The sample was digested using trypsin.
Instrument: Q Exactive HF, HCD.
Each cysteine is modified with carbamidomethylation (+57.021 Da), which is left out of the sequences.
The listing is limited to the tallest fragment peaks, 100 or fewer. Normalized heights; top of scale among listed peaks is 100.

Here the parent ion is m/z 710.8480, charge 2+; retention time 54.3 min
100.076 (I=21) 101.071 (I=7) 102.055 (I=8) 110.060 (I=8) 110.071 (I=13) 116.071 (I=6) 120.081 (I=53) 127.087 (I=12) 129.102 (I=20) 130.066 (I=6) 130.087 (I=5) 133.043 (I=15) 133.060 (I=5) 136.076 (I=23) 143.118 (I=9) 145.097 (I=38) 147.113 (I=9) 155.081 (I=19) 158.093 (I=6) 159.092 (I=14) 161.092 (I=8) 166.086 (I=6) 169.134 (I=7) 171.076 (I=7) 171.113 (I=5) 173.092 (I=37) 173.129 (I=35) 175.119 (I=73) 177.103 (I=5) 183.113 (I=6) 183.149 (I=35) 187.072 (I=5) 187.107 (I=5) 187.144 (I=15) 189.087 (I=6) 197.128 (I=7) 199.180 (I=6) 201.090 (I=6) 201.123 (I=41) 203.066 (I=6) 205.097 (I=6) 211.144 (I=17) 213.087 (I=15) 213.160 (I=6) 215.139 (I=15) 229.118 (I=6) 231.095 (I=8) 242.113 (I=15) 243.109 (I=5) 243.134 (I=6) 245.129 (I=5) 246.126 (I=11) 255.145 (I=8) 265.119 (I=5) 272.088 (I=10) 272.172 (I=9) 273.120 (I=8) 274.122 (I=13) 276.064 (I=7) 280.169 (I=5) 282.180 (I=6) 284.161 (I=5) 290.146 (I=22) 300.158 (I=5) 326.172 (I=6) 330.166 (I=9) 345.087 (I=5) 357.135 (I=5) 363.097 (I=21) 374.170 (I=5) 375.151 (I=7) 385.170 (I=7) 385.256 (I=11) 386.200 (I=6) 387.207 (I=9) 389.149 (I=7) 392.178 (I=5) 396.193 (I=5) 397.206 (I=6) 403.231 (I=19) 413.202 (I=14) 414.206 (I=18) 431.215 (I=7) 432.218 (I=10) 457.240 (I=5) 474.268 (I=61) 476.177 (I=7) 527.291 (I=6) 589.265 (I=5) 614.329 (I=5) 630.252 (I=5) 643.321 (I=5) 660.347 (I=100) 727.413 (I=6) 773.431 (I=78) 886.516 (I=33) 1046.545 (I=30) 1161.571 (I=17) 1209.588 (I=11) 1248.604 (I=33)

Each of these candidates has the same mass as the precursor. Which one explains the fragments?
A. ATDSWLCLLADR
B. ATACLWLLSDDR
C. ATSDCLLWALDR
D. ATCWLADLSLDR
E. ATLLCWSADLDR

Answer: C (ATSDCLLWALDR). A count of matched b and y ions gives 7 for A, 4 for B, 12 for C, 5 for D and 5 for E.

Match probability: 99%
Assignments: 175.119 [y1 +R] | 290.146 [y2 +D] | 403.231 [y3 +L] | 474.268 [y4 +A] | 660.347 [y5 +W] | 773.431 [y6 +L] | 886.516 [y7 +L] | 1046.545 [y8 +C] | 1161.571 [y9 +D] | 1248.604 [y10 +S] | 173.092 [b2 +AT] | 375.151 [b4 +SD] | 158.093 [y1-NH3] | 273.120 [y2-NH3] | 386.200 [y3-NH3] | 457.240 [y4-NH3] | 643.321 [y5-NH3] | 155.081 [b2-H2O] | 242.113 [b3-H2O] | 630.252 [b6-H2O] | 145.097 [a2] | 161.092 [int(TS-CO)] | 171.076 [int(TS-H2O)] | 189.087 [int(TS)] | 201.123 [int(LD-CO)] | 203.066 [int(SD)] | 229.118 [int(LD)] | 246.126 [int(CL-CO)] | 274.122 [int(CL)] | 276.064 [int(DC)] | 300.158 [int(ALD)] | 345.087 [int(SDC-H2O)] | 363.097 [int(SDC)] | 387.207 [int(CLL)] | 389.149 [int(DCL)] | 133.043 [immonium C(cam)] | 159.092 [immonium W]